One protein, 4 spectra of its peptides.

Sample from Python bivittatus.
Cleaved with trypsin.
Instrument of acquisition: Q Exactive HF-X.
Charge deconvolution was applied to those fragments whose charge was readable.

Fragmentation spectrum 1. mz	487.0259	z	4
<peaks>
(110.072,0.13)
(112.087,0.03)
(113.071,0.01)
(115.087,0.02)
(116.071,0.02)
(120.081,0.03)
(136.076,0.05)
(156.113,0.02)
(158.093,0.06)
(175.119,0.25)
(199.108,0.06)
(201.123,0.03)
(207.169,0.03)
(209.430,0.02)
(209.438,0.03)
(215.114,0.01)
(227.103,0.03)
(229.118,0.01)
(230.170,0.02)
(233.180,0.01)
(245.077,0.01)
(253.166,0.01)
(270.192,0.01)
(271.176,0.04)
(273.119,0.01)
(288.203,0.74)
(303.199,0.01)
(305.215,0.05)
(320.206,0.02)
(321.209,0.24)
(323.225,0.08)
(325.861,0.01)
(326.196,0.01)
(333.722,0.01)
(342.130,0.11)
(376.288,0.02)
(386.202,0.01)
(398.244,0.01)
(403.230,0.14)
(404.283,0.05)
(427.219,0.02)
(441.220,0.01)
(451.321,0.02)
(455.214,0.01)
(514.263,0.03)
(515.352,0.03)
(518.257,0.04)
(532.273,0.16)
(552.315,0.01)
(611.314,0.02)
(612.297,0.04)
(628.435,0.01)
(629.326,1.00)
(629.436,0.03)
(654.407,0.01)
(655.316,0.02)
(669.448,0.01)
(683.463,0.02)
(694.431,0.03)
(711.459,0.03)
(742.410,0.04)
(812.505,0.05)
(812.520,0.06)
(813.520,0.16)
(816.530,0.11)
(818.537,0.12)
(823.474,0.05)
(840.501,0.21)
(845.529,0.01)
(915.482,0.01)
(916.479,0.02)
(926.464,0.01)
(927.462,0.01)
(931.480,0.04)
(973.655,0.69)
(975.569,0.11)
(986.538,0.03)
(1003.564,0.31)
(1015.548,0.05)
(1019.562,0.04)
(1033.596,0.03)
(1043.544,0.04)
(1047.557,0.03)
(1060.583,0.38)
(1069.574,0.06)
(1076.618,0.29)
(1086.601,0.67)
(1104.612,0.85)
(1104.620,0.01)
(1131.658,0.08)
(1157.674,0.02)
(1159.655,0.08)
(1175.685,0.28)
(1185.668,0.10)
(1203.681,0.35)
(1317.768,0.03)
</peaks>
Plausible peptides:
#1 [+304.2071]-RLHEYTVLPEDLR - 0.99
Fragment matches: 110.072 [Imm-H] | 112.087 [Imm-R-NH3] | 136.076 [Imm-Y] | 158.093 [y1-NH3] | 175.119 [y1] | 199.108 [internal-PE-CO] | 201.123 [internal-TV] | 227.103 [internal-PE] | 229.118 [internal-DL] | 245.077 [internal-ED] | 270.192 [y2-H2O] | 271.176 [y2-NH3] | 288.203 [y2] | 305.215 [whole tag] | 342.130 [internal-PED] | 386.202 [y3-NH3] | 403.230 [y3] | 455.214 [internal-LPED] | 514.263 [y4-H2O] | 532.273 [y4] | 611.314 [y5-H2O] | 612.297 [y5-NH3] | 629.326 [y5] | 683.463 [a3] | 694.431 [b3-NH3] | 711.459 [b3] | 742.410 [y6] | 812.505 [a4] | 823.474 [b4-NH3] | 840.501 [b4] | 975.569 [a5] | 986.538 [b5-NH3] | 1003.564 [b5] | 1076.618 [a6] | 1086.601 [b6-H2O] | 1104.612 [b6] | 1175.685 [a7] | 1185.668 [b7-H2O] | 1203.681 [b7]

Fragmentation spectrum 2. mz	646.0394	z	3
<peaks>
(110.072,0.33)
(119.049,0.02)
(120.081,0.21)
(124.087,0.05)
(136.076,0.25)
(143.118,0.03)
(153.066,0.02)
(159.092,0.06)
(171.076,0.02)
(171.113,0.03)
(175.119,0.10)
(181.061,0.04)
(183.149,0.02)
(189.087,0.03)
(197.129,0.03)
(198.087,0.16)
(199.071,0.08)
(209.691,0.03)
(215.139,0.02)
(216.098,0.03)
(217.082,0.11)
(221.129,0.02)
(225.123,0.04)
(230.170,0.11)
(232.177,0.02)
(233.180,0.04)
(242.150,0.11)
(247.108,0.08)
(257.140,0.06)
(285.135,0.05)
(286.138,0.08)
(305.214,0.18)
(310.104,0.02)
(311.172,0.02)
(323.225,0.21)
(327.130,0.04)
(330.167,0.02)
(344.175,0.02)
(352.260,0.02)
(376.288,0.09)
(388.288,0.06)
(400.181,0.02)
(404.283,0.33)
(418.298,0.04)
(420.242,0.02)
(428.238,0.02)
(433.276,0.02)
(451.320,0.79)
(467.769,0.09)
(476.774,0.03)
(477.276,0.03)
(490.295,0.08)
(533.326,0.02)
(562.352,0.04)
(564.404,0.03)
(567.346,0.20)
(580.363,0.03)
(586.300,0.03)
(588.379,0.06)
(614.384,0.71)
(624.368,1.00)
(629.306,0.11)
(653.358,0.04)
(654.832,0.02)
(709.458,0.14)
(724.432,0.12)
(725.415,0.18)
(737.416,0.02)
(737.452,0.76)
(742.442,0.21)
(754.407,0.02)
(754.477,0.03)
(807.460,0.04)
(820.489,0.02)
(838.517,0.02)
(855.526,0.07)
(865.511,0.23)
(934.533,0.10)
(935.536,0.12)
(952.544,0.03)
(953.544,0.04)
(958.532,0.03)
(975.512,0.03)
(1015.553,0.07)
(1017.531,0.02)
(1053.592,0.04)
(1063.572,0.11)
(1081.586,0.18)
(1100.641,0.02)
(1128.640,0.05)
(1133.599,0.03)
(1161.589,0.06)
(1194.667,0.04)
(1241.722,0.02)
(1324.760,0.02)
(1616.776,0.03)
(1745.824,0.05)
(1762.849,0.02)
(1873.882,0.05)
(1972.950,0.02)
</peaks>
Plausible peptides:
#1 [+304.2071]-VYGLQSELQYK[+304.2071] - 0.99
Fragment matches: 136.076 [Imm-Y] | 143.118 [internal-GL-CO] | 171.113 [internal-GL] | 189.087 [internal-SE-CO] | 198.087 [internal-QS-H2O] | 199.071 [internal-SE-H2O] | 216.098 [internal-QS] | 217.082 [internal-SE] | 242.150 [internal-LQ] | 305.214 [whole tag] | 330.167 [internal-SEL] | 376.288 [a1] | 404.283 [b1] | 451.320 [y1] | 567.346 [b2] | 614.384 [y2] | 624.368 [b3] | 709.458 [a4] | 724.432 [y3-H2O] | 725.415 [y3-NH3] | 737.452 [b4] | 742.442 [y3] | 855.526 [y4] | 865.511 [b5] | 934.533 [b6-H2O] | 952.544 [b6] | 1053.592 [y6-H2O] | 1063.572 [b7-H2O] | 1081.586 [b7] | 1194.667 [b8]

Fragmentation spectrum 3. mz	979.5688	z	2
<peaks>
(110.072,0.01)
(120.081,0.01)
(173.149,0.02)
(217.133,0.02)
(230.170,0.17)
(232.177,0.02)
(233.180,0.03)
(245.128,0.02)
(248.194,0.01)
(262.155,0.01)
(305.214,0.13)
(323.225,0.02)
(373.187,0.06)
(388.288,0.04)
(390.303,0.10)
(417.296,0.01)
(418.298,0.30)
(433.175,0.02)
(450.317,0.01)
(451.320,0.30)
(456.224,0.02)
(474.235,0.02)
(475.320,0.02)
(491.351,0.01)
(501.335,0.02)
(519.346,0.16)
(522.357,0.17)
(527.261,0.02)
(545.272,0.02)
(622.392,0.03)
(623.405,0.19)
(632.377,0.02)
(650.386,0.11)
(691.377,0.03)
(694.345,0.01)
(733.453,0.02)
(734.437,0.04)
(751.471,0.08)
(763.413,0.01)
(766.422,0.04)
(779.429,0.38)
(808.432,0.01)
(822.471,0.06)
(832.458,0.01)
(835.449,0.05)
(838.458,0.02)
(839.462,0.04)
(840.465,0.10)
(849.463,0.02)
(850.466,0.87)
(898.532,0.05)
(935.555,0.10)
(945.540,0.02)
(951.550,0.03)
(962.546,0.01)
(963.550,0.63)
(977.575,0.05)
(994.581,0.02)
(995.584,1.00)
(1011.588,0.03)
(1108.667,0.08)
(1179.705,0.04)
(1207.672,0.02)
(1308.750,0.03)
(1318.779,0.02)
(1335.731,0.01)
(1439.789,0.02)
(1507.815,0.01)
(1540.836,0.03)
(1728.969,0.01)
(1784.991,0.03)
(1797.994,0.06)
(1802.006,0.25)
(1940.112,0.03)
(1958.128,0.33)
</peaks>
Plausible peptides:
#1 [+304.2071]-LTMEAIPFQTAK[+304.2071] - 0.99
Fragment matches: 120.081 [Imm-F] | 217.133 [internal-PF-CO] | 245.128 [internal-PF] | 305.214 [whole tag] | 373.187 [internal-PFQ] | 390.303 [a1] | 418.298 [b1] | 433.175 [internal-TMEA] | 451.320 [y1] | 474.235 [internal-PFQT] | 491.351 [a2] | 501.335 [b2-H2O] | 519.346 [b2] | 522.357 [y2] | 545.272 [internal-PFQTA] | 622.392 [a3] | 623.405 [y3] | 632.377 [b3-H2O] | 650.386 [b3] | 733.453 [y4-H2O] | 734.437 [y4-NH3] | 751.471 [y4] | 779.429 [b4] | 822.471 [a5] | 832.458 [b5-H2O] | 850.466 [b5] | 898.532 [y5] | 935.555 [a6] | 945.540 [b6-H2O] | 963.550 [b6] | 977.575 [y6-H2O] | 995.584 [y6] | 1108.667 [y7] | 1179.705 [y8] | 1207.672 [b8] | 1308.750 [y9] | 1335.731 [b9] | 1439.789 [y10] | 1507.815 [b11] | 1540.836 [y11] | 1958.128 [precursor]

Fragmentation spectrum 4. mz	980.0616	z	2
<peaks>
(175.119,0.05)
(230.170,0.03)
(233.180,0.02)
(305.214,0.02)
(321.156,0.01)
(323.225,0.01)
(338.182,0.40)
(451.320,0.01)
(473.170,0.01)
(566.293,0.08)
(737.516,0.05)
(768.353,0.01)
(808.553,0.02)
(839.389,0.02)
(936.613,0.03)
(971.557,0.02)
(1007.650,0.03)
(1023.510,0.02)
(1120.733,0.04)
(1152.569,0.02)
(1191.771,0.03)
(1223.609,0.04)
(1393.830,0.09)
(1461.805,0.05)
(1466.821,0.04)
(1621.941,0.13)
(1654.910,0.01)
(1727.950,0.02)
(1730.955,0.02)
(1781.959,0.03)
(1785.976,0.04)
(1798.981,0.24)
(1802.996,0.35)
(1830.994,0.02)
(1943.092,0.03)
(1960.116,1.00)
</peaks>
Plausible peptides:
#1 [+304.2071]-K[+304.2071]AQALASDIDYR - 0.99
Fragment matches: 175.119 [y1] | 305.214 [whole tag] | 321.156 [y2-NH3] | 338.182 [y2] | 566.293 [y4] | 737.516 [b1] | 768.353 [y6] | 808.553 [b2] | 839.389 [y7] | 936.613 [b3] | 971.557 [precursor-NH3^2] | 1007.650 [b4] | 1023.510 [y9] | 1120.733 [b5] | 1191.771 [b6] | 1393.830 [b8] | 1621.941 [b10]

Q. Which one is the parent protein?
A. Nebulin-related-anchoring protein (NRAP, A0A9F2R2M4).

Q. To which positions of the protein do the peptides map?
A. KAQALASDIDYR (53-64), VYGLQSELQYK (85-95), LTMEAIPFQTAK (696-707), RLHEYTVLPEDLR (794-806).

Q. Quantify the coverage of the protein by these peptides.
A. A total of 48 of 1145 residues (4%).